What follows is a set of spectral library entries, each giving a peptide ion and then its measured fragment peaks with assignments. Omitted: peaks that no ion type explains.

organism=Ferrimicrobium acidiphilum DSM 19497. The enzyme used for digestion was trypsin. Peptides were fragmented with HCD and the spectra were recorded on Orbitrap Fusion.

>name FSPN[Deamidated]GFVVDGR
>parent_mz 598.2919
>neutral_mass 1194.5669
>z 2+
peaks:
120.08 ... 326 <imm. F>
185.09 ... 174 <SP internal>
207.11 ... 379 <a_2>
213.09 ... 287 <PN[Deamidated] internal>
232.14 ... 494 <y_2>
235.11 ... 172 <b_2>
270.11 ... 111 <PN[Deamidated]G internal>
300.12 ... 35 <SPN[Deamidated] internal>
347.17 ... 136 <y_3>
417.18 ... 196 <PN[Deamidated]GF internal>
446.23 ... 322 <y_4>
472.24 ... 75 <y_9-H2O^2>
481.24 ... 999 <y_9^2>
516.25 ... 110 <y_10-NH3^2>
524.76 ... 100 <y_10^2>
545.30 ... 542 <y_5>
692.37 ... 173 <y_6>
749.39 ... 863 <y_7>
847.39 ... 53 <y_8-NH3>
864.42 ... 756 <y_8>
961.47 ... 721 <y_9>
1048.51 ... 83 <y_10>
//
Confidence: 0.99

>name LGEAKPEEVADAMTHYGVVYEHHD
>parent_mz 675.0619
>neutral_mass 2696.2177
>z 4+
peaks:
171.11 ... 118 <b_2>
200.14 ... 57 <AK internal>
271.10 ... 125 <y_2>
350.64 ... 57 <y_5^2>
408.16 ... 76 <y_3>
427.72 ... 91 <b_8^2>
477.25 ... 122 <b_9^2>
570.28 ... 116 <b_11^2>
628.28 ... 81 <y_10^2>
678.80 ... 114 <y_11^2>
700.27 ... 175 <y_5>
733.65 ... 103 <y_19^3>
744.32 ... 148 <y_12^2>
770.83 ... 57 <y_13-H2O^2>
776.35 ... 141 <y_20^3>
779.84 ... 323 <y_13^2>
799.34 ... 115 <y_6>
800.03 ... 102 <y_21^3>
800.36 ... 196 <y_21^3 M+1>
837.36 ... 772 <y_14^2>
843.05 ... 186 <y_22^3>
854.43 ... 590 <b_8>
862.05 ... 999 <y_23^3>
872.87 ... 686 <y_15^2>
898.40 ... 62 <y_7>
922.41 ... 162 <y_16^2>
949.95 ... 149 <b_18^2>
953.49 ... 234 <b_9>
955.43 ... 208 <y_8>
1099.97 ... 396 <y_19^2>
1118.49 ... 136 <y_9>
1255.55 ... 74 <y_10>
//
Confidence: 0.99

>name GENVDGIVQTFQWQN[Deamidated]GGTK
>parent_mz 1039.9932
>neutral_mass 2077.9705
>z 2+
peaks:
187.07 ... 45 <b_2>
301.11 ... 214 <b_3>
305.18 ... 35 <y_3>
329.15 ... 41 <NVD internal>
362.20 ... 130 <y_4>
372.19 ... 132 <a_4>
385.21 ... 32 <VDGI internal>
400.18 ... 132 <b_4>
477.23 ... 355 <y_5>
498.19 ... 47 <b_5-NH3>
515.21 ... 85 <b_5>
555.21 ... 62 <b_6-NH3>
572.23 ... 56 <b_6>
587.28 ... 39 <y_6-H2O>
588.26 ... 82 <y_6-NH3>
605.29 ... 142 <y_6>
657.32 ... 110 <a_7>
667.31 ... 101 <b_7-H2O>
668.29 ... 163 <b_7-NH3>
685.32 ... 311 <b_7>
766.37 ... 42 <b_8-H2O>
767.36 ... 108 <b_8-NH3>
784.39 ... 177 <b_8>
791.37 ... 312 <y_7>
895.42 ... 36 <b_9-NH3>
901.42 ... 35 <y_8-H2O>
902.41 ... 51 <y_8-NH3>
912.44 ... 79 <b_9>
919.43 ... 219 <y_8>
1013.49 ... 68 <b_10>
1030.99 ... 56 <precursor-H2O^2>
1031.49 ... 104 <precursor-NH3^2>
1066.50 ... 277 <y_9>
1142.56 ... 37 <b_11-H2O>
1160.56 ... 38 <b_11>
1167.55 ... 499 <y_10>
1277.59 ... 87 <y_11-H2O>
1278.58 ... 239 <y_11-NH3>
1288.62 ... 44 <b_12>
1295.60 ... 655 <y_11>
1376.66 ... 64 <y_12-H2O>
1377.65 ... 87 <y_12-NH3>
1394.67 ... 999 <y_12>
1474.69 ... 35 <b_13>
1507.76 ... 77 <y_13>
1564.78 ... 277 <y_14>
1602.76 ... 37 <b_14>
1603.77 ... 43 <b_14 M+1>
1662.79 ... 44 <y_15-NH3>
1679.81 ... 372 <y_15>
//
Confidence: 0.99

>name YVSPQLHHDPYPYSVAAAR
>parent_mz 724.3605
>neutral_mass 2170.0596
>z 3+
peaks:
226.12 ... 40 <PQ internal>
233.13 ... 86 <PY-CO internal>
235.14 ... 430 <a_2>
261.12 ... 91 <PY internal>
263.14 ... 193 <b_2>
350.17 ... 106 <b_3>
388.23 ... 64 <y_4>
417.73 ... 241 <y_8^2>
574.33 ... 169 <y_6>
587.79 ... 73 <b_10^2>
636.99 ... 196 <y_17^3>
669.32 ... 223 <b_11^2>
718.36 ... 75 <precursor-H2O^3>
728.35 ... 76 <PQLHHD internal>
737.40 ... 141 <y_7>
742.36 ... 113 <y_13^2>
834.45 ... 770 <y_8>
911.46 ... 347 <y_16^2>
911.96 ... 507 <y_16^2 M+1>
945.97 ... 59 <y_17-H2O^2>
946.47 ... 88 <y_17-NH3^2>
954.98 ... 999 <y_17^2>
1004.51 ... 137 <y_18^2>
1077.51 ... 196 <b_9>
1094.57 ... 394 <y_10>
1209.61 ... 83 <y_11>
1337.63 ... 68 <b_11>
1346.64 ... 99 <y_12>
//
Confidence: 0.99